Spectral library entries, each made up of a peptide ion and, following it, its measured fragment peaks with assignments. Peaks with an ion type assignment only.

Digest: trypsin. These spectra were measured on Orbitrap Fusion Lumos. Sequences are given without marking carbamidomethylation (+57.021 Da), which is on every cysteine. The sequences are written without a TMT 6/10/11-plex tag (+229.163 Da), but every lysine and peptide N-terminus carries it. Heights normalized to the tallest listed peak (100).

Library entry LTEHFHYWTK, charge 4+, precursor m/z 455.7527
mz:110.071 ab:83 [Imm-H]
mz:120.080 ab:12 [Imm-F]
mz:136.075 ab:47 [Imm-Y]
mz:159.091 ab:75 [Imm-W]
mz:230.170 ab:49 [tag ion]
mz:257.139 ab:19 [internal-HF-CO]
mz:273.134 ab:10 [internal-HY-CO]
mz:285.134 ab:22 [internal-HF]
mz:301.129 ab:6 [internal-HY]
mz:315.259 ab:10 [a1]
mz:343.254 ab:13 [b1]
mz:376.275 ab:63 [y1]
mz:426.291 ab:6 [b2-H2O]
mz:429.239 ab:8 [b5^2+]
mz:444.301 ab:18 [b2]
mz:459.312 ab:6 [y2-H2O]
mz:477.323 ab:84 [y2]
mz:545.349 ab:15 [a3]
mz:573.344 ab:62 [b3]
mz:663.403 ab:13 [y3]
mz:682.408 ab:16 [a4]
mz:710.403 ab:100 [b4]
mz:829.477 ab:18 [a5]
mz:857.472 ab:47 [b5]
mz:966.535 ab:36 [a6]
mz:994.530 ab:12 [b6]
Estimated confidence: almost certain, 99%

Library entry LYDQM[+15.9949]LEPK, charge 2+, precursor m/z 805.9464
mz:136.075 ab:3 [Imm-Y]
mz:230.169 ab:62 [tag ion]
mz:315.259 ab:15 [a1]
mz:343.253 ab:23 [b1]
mz:376.275 ab:13 [y1]
mz:473.327 ab:77 [y2]
mz:478.321 ab:6 [a2]
mz:506.317 ab:4 [b2]
mz:602.370 ab:8 [y3]
mz:621.343 ab:37 [b3]
mz:715.452 ab:3 [y4]
mz:721.408 ab:6 [a4]
mz:749.402 ab:13 [b4]
mz:773.947 ab:100 [prec-CH4SO^2+]
mz:798.492 ab:5 [y5-CH4SO]
mz:832.437 ab:13 [b5-CH4SO]
mz:896.437 ab:6 [b5]
mz:926.550 ab:9 [y6-CH4SO]
mz:945.521 ab:12 [b6-CH4SO]
mz:1041.576 ab:7 [y7-CH4SO]
mz:1074.566 ab:26 [b7-CH4SO]
mz:1138.565 ab:5 [b7]
mz:1204.637 ab:7 [y8-CH4SO]
Estimated confidence: almost certain, 99%

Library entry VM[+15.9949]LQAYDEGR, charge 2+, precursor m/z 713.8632
mz:136.075 ab:10 [Imm-Y]
mz:158.092 ab:4 [y1-NH3]
mz:175.118 ab:7 [y1]
mz:215.113 ab:5 [y2-NH3]
mz:230.170 ab:35 [tag ion]
mz:232.140 ab:18 [y2]
mz:301.243 ab:27 [a1]
mz:329.238 ab:14 [b1]
mz:361.183 ab:34 [y3]
mz:412.275 ab:8 [b2-CH4SO]
mz:525.359 ab:5 [b3-CH4SO]
mz:653.418 ab:10 [b4-CH4SO]
mz:681.864 ab:100 [prec-CH4SO^2+]
mz:710.310 ab:4 [y6]
mz:724.455 ab:7 [b5-CH4SO]
mz:951.453 ab:5 [y8]
mz:1002.545 ab:19 [b7-CH4SO]
mz:1034.489 ab:18 [y9-CH4SO]
mz:1066.543 ab:4 [b7]
mz:1131.586 ab:3 [b8-CH4SO]
Estimated confidence: almost certain, 99%